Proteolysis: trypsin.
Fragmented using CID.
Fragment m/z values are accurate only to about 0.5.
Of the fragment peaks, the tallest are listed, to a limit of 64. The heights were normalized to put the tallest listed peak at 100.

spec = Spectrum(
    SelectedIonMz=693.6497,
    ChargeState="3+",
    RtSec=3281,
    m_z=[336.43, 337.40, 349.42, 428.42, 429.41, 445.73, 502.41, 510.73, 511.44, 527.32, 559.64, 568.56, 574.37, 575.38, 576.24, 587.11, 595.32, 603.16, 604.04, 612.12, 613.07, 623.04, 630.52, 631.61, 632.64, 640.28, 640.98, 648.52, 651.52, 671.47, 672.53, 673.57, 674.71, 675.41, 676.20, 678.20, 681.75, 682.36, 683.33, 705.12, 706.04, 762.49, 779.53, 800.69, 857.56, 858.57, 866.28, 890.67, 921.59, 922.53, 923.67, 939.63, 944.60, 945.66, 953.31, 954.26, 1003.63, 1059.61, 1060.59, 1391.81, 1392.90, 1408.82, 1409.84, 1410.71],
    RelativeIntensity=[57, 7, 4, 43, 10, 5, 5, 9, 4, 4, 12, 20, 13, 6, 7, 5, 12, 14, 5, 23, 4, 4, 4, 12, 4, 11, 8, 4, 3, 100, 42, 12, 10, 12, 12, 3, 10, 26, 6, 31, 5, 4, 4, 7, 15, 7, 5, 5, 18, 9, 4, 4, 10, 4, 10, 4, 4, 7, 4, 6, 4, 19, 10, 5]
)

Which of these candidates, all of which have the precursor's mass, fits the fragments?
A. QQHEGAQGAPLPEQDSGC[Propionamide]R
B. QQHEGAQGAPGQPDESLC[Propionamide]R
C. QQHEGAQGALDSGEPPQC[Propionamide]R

C
Matching b and y ions: 9 for A, 11 for B and 20 for C.

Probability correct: 0.85
Peaks accounted for: 349.42 (y2) | 574.37 (y4) | 671.47 (y5) | 336.43 (y5^2) | 857.56 (y7) | 944.60 (y8) | 1059.61 (y9) | 587.11 (y10^2) | 651.52 (b6) | 779.53 (b7) | 510.73 (b10^2) | 568.56 (b11^2) | 612.12 (b12^2) | 640.28 (b13^2) | 1408.82 (b14) | 705.12 (b14^2) | 953.31 (b18^2) | 762.49 (b7-NH3) | 1003.63 (b10-NH3) | 559.64 (b11-H2O^2) | 603.16 (b12-H2O^2) | 631.61 (b13-H2O^2) | 575.38 (y4+i) | 672.53 (y5+i) | 858.57 (y7+i) | 945.66 (y8+i) | 1060.59 (y9+i) | 1409.84 (b14+i)